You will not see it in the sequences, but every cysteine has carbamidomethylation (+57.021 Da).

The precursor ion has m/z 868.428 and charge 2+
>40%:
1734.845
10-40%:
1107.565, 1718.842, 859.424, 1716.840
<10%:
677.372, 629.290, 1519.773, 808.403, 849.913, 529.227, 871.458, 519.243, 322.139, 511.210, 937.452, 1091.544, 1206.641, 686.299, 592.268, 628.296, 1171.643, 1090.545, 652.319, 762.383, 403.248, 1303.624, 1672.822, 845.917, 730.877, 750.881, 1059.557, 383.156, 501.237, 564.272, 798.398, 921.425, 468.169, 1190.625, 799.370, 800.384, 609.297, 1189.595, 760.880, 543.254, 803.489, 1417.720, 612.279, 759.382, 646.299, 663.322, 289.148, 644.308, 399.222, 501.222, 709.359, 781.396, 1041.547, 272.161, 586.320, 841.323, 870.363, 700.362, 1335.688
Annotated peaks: b4-H2O+ = 383.156 | internal EVGL = 399.222 | b6+ = 629.290 | y5+ = 677.372 | b7+ = 686.299 | y13-NH3++ = 760.880 | b8+ = 799.370 | y6+ = 808.403 | parent-H2O++ = 859.424 | y7+ = 937.452 | y9-NH3+ = 1090.545 | y9-NH3+ isotope = 1091.544 | y9+ = 1107.565 | y10-NH3+ = 1189.595 | y10+ = 1206.641 | y11+ = 1335.688 | y13-H2O+ = 1519.773
What it could be:
1. TN[Ammonia-loss]TTEVGLEMQFLNR [0.35]
2. something else [0.65]
Measured neutral mass: 1734.841 Da

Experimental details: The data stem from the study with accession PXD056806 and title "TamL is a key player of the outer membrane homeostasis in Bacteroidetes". The specimen is from Flavobacterium johnsoniae. Conditions of this sample: medium: CYE medium. The proteins had been digested by trypsin. The peptides were measured on timsTOF Pro.